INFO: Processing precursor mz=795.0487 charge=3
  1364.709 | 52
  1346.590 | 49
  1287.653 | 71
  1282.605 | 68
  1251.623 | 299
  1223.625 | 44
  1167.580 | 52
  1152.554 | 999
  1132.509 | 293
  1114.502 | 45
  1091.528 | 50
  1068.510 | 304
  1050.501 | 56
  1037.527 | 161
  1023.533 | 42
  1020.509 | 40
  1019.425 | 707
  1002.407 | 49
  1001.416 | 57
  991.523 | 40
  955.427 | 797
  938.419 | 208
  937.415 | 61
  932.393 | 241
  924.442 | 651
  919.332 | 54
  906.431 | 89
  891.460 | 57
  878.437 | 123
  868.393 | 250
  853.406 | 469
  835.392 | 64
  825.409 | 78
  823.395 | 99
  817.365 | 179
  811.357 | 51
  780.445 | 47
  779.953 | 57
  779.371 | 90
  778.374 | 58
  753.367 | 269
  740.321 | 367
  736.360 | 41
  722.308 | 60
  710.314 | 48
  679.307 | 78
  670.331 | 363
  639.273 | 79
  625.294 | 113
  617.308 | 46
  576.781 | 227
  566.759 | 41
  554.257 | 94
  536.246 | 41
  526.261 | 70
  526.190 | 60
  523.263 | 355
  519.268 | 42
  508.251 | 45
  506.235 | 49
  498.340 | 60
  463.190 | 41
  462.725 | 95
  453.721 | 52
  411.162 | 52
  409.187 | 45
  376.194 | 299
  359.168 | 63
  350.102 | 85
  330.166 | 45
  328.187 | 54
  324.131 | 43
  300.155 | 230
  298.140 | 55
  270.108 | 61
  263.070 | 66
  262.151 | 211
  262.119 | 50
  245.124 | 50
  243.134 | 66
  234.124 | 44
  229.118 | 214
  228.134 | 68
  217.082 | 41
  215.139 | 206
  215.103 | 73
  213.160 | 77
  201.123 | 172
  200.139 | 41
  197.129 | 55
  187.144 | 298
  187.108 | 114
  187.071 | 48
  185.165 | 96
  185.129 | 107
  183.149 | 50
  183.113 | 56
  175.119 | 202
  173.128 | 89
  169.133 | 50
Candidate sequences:
  TLDSHADIALDVLSDM[Oxidation]FFNSR [confident]
Modified residues: oxidation on M16; Error: +3.4 ppm; Backbone bonds with an ion: 18 of 20; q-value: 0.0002; Precursor neutral mass: 2382.124 Da; Order not fixed by the main ion series: T1-L2, S4-H5
Annotated peaks:
173.128: internal LS-CO
175.119: y1+
183.113: internal LS-H2O
185.129: internal IA
185.165: internal VL-CO
187.071: internal AD
187.108: internal DV-CO
187.144: a2+
197.129: b2-H2O+
201.123: internal LS
213.160: internal VL
215.103: internal DV
215.139: b2+
229.118: internal LD
234.124: internal FN-CO
245.124: y2-NH3+
262.119: internal FN
262.151: y2+
263.070: internal DM[Oxidation]
300.155: internal ADI
324.131: internal HAD
328.187: internal LDV
330.166: b3+
350.102: internal SDM[Oxidation]
359.168: y3-NH3+
376.194: y3+
409.187: y6++
411.162: internal DSHA
453.721: b9-H2O++
462.725: b9++
506.235: y4-NH3+
519.268: b10++
523.263: y4+
526.261: a5+
536.246: b5-H2O+
554.257: b5+
566.759: y9++
576.781: b11++
617.308: b12-H2O++
625.294: b6+
670.331: y5+
722.308: b7-H2O+
740.321: b7+
753.367: y6-CH4SO+
817.365: y6+
825.409: a8+
835.392: b8-H2O+
853.406: b8+
868.393: y7-CH4SO+
906.431: b9-H2O+
924.442: b9+
932.393: y7+
955.427: y8-CH4SO+
1001.416: y8-H2O+
1002.407: y8-NH3+
1019.425: y8+
1037.527: b10+
1068.510: y9-CH4SO+
1114.502: y9-H2O+
1132.509: y9+
1152.554: b11+
1167.580: y10-CH4SO+
1223.625: a12+
1251.623: b12+
1282.605: y11-CH4SO+
1364.709: b13+

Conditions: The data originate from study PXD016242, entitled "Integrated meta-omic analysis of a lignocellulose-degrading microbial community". The sample: organism: SEM1b microbial consortium (Ruminiclostridium thermocellum, Coprothermobacter proteolyticus, Methanothermobacter thermautotrophicus and others); material: cells from culture; medium: spruce cellulose medium; time: 23 h. Enzymatic digestion was performed using trypsin. Instrument used: Q Exactive. Fragmentation used: HCD.